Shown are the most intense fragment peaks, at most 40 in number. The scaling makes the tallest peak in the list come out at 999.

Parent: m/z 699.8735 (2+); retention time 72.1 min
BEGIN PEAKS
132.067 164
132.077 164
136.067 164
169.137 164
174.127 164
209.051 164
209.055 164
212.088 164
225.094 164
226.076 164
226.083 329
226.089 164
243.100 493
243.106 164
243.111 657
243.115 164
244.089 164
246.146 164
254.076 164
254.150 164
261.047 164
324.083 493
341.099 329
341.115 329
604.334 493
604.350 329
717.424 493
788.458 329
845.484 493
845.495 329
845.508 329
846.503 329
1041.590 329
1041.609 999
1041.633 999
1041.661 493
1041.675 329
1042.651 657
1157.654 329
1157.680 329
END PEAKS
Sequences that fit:
- NQDPVGALSSALAR | 90%
Modifications: none
Molecular formula: C58H99N19O21
Calculated monoisotopic mass: 1397.7263 Da
Precursor error: +4.4 ppm
Explained intensity: 34%
Backbone bonds with an ion: 6 of 13
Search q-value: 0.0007
Protein: 1-deoxy-D-xylulose-5-phosphate synthase (dxs, O81954)
Location: 265-278
Protein's organism: Chlamydomonas reinhardtii
Precursor neutral mass: 1397.732 Da
Order taken from the database: N1-Q2, P4-V5, S9-R14
Peak annotations: 225.094: b2-H2O, 226.083: b2-NH3, 243.111: b2, 254.150: internal-PVG, 341.115: b3-NH3, 604.334: y6, 717.424: y7, 788.458: y8, 845.484: y9, 1041.609: y11

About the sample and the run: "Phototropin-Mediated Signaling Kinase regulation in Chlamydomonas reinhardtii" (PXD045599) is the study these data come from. The biological source of the sample is Chlamydomonas reinhardtii. The proteins underwent trypsin digestion. Note that the instrument was TripleTOF 5600.